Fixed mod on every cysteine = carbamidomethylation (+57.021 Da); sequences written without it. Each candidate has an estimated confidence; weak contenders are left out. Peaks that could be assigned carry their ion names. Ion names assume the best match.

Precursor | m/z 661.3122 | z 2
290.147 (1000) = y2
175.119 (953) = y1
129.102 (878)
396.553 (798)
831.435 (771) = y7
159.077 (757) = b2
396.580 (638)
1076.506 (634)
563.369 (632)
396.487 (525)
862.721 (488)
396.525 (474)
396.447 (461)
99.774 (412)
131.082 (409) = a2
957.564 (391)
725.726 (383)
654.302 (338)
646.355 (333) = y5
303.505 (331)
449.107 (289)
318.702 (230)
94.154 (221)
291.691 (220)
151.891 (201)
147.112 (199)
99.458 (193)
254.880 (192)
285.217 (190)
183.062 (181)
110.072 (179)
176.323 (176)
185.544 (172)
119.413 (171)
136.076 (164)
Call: SASNMANIKDDR (secure)
Modified residues: none; Chemical formula: C51H88N18O21S; Cleavages seen: 5 of 11; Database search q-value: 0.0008; Protein's organism: Schistosoma mansoni; Observed mass: 1320.610 Da

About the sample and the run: The sample material stems from Schistosoma mansoni. Sample details: material: esophageal fragment; time: adult, 45 days after mouse infection. Digest: trypsin.